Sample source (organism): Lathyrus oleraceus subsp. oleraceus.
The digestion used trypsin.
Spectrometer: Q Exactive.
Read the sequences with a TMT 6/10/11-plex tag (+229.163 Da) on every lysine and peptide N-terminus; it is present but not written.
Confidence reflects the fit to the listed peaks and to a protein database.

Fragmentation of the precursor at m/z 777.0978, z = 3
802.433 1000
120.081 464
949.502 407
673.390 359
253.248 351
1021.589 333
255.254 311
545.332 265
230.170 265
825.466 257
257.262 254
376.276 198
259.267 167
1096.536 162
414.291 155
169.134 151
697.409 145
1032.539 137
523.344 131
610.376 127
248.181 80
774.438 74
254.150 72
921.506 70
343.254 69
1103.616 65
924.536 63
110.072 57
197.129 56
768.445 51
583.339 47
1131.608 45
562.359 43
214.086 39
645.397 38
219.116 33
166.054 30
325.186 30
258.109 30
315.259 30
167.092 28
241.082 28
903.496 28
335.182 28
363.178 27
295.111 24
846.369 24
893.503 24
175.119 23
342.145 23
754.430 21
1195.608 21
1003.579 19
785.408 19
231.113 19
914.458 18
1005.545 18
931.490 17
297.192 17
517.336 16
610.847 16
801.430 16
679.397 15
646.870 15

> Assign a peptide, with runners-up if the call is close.
LAMQEFM[Oxidation]VLPVGASSFK
How sure: 99%
Next best: none in contention

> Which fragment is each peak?
376.28 is y1, 523.34 is y2, 610.38 is y3, 697.41 is y4, 768.45 is y5, 825.47 is y6, 924.54 is y7, 1021.59 is y8, 343.25 is b1, 414.29 is b2, 545.33 is b3, 673.39 is b4, 802.43 is b5, 949.50 is b6, 1096.54 is b7, 1195.61 is b8, 679.40 is y4-H2O, 1003.58 is y8-H2O, 785.41 is b5-NH3, 931.49 is b6-H2O, 1032.54 is b7-CH4SO, 1131.61 is b8-CH4SO, 315.26 is a1, 517.34 is a3, 645.40 is a4, 774.44 is a5, 921.51 is a6, 169.13 is internal PV-CO, 197.13 is internal PV, 254.15 is internal PVG, 258.11 is internal QE, 295.11 is internal FM[Oxidation], 325.19 is internal PVGA, 120.08 is imm F, 230.17 is whole tag

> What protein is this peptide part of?
phosphopyruvate hydratase (KIW84_031434, A0A9D4XT24, Pisum sativum), residues 168 to 184.

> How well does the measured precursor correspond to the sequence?
Theory gives m/z 777.0949; the error is then +3.8 ppm.